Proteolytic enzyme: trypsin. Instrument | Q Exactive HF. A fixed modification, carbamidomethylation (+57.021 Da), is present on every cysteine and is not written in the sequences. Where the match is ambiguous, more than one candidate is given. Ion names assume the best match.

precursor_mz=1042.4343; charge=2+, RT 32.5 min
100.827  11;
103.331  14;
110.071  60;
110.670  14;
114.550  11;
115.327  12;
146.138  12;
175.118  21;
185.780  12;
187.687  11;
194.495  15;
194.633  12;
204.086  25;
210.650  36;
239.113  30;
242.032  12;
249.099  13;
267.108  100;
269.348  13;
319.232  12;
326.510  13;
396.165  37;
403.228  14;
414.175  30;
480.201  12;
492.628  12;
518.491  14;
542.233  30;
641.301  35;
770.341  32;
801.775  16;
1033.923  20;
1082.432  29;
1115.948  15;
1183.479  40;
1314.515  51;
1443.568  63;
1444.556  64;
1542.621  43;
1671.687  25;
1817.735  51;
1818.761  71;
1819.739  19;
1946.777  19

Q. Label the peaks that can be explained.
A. 110.071 Imm-H, 175.118 y1, 239.113 a2, 249.099 b2-H2O, 267.108 b2, 396.165 b3-H2O, 403.228 y3, 414.175 b3, 542.233 b4, 641.301 b5, 770.341 b6, 1033.923 p-NH3 2+, 1082.432 y10, 1183.479 y11, 1314.515 y12, 1443.568 y13, 1542.621 y14, 1817.735 y16, 1946.777 y17

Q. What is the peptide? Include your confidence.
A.
  HEFQVEMTCSGCSGAVER (0.99)

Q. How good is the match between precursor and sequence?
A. Calc. m/z 1042.4351, error -0.8 ppm.

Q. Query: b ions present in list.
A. b2, b3, b4, b5 and b6.

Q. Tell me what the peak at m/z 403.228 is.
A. At m/z 403.228: y3, corresponding to the last 3 residues (VER), charge 1+.

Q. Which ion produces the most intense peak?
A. m/z 267.108 is due to b2, that is, the first 2 residues (HE), charge 1+.